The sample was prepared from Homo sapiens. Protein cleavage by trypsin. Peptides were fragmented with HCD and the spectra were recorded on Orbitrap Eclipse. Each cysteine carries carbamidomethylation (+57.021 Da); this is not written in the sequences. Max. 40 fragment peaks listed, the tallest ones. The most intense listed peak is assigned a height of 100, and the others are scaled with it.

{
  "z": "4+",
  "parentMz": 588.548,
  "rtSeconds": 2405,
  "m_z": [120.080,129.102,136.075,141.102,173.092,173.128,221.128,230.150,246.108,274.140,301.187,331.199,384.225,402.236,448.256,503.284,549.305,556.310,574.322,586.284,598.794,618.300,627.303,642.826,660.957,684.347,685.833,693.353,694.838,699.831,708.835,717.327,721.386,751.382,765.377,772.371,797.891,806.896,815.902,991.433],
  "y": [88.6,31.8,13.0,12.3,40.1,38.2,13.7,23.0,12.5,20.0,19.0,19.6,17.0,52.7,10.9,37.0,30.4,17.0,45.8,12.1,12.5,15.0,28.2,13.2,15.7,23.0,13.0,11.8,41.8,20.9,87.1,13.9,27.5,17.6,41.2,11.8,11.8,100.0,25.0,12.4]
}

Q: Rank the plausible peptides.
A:
1) SGTPMKEAVGHTGYLTFATKTPG (secure)

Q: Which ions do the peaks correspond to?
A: [(173.092, "y2"), (274.140, "y3"), (402.236, "y4"), (503.284, "y5"), (574.322, "y6"), (721.386, "y7"), (246.108, "b3"), (598.794, "b12^2"), (627.303, "b13^2"), (708.835, "b14^2"), (765.377, "b15^2"), (815.902, "b16^2"), (693.353, "b20^3"), (384.225, "y4-H2O"), (556.310, "y6-H2O"), (618.300, "b13-H2O^2"), (699.831, "b14-H2O^2"), (806.896, "b16-H2O^2"), (230.150, "int TK"), (301.187, "int ATK"), (331.199, "int TKT"), (448.256, "int FATK"), (120.080, "imm(F)"), (136.075, "imm(Y)")]